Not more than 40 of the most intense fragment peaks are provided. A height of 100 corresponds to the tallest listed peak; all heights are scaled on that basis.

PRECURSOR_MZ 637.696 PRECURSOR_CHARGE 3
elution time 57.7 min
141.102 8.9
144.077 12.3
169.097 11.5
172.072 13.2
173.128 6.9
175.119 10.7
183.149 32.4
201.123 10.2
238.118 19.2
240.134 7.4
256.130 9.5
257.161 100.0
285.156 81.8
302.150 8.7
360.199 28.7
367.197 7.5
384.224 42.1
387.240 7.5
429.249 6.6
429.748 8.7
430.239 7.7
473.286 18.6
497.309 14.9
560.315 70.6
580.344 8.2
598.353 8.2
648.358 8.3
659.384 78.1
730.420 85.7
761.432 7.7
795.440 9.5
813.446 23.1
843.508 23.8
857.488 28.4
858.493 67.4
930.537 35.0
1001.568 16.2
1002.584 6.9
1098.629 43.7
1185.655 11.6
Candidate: (cam)-NIVLTQSPASLAVSLGQR
Conf.: fairly high, 90%
Next best: -
Elemental formula: C82H143N25O27
Monoisotopic mass: 1910.0585 Da
Matched intensity: 81%
Bonds covered: 16 of 17
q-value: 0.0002
Precursor neutral mass: 1910.066 Da
Order not shown by the fragments: G16-Q17
Peak annotations: a2 257.161 | y7 730.420 | b2 285.156 | y6 659.384 | y5 560.315 | y11 1098.629 | b3 384.224 | y9 930.537 | y3 360.199 | y8 843.508 | b7 813.446 | internal-SPA-H2O 238.118 | y4 473.286 | y10 1001.568 | b4 497.309 | b1 172.072 | a1 144.077 | y12 1185.655 | internal-PA 169.097 | y1 175.119 | internal-SL 201.123 | internal-SPA 256.130 | b7-H2O 795.440 | internal-PA-CO 141.102 | y13-H2O²⁺ 648.358 | b5-H2O 580.344 | b5 598.353 | b3-NH3 367.197 | internal-SL-CO 173.128

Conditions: The origin of the sample is Homo sapiens. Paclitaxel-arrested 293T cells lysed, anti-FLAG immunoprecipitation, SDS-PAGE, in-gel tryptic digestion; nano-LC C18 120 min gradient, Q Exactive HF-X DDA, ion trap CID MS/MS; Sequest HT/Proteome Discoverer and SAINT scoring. Sample conditions: strain: HEK293T; material: cells; treatment: paclitaxel (mitotic arrest); time: mitosis; medium: DMEM with 10% fetal bovine serum; extract: anti-FLAG immunoprecipitation, in-gel digest. Enzyme: trypsin. The fragments were produced by HCD.